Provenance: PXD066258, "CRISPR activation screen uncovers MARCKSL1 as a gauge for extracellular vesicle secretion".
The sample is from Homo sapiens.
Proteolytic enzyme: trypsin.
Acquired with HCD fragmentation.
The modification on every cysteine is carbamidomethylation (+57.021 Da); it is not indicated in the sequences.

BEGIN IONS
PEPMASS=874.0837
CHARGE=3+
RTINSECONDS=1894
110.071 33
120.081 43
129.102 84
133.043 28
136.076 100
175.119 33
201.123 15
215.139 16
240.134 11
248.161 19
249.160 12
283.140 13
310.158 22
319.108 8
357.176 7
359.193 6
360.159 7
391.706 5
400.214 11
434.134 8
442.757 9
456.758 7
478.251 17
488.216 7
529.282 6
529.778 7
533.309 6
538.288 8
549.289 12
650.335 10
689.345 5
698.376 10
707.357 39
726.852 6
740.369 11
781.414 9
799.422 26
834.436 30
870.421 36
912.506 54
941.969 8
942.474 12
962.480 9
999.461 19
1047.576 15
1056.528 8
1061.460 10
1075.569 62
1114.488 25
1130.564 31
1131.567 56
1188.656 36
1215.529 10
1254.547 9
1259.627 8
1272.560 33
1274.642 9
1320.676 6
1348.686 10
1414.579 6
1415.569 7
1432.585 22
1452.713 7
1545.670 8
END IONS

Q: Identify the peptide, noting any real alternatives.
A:
1. LRQWNTLYLCGTDEYGTATETK - 99%

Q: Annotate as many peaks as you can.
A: 129.10: y1-H2O | 133.04: immonium C(cam) | 136.08: immonium Y | 215.14: int(TL) | 248.16: y2 | 319.11: int(CGT) | 359.19: y3-H2O | 400.21: b6++ | 434.13: int(CGTD) | 456.76: b7++ | 478.25: y4 | 529.28: b8-H2O++ | 529.78: b8-NH3++ | 538.29: b8++ | 549.29: y5 | 650.34: y6 | 689.35: y7-H2O | 698.38: b5 | 707.36: y7 | 781.41: b6-H2O | 799.42: b6 | 870.42: y8 | 912.51: b7 | 999.46: y9 | 1047.58: a8 | 1075.57: b8 | 1114.49: y10 | 1188.66: b9 | 1215.53: y11 | 1254.55: y12-H2O | 1272.56: y12 | 1348.69: b10 | 1414.58: y13-H2O | 1415.57: y13-NH3 | 1432.59: y13 | 1545.67: y14

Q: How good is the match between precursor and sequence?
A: Theory gives m/z 874.0831; the error is then +0.7 ppm.

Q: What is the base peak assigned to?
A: The ion at m/z 136.076 is immonium Y, corresponding to the immonium ion of tyrosine.

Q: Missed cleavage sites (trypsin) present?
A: Cleavage was missed after R2, for a total of 1.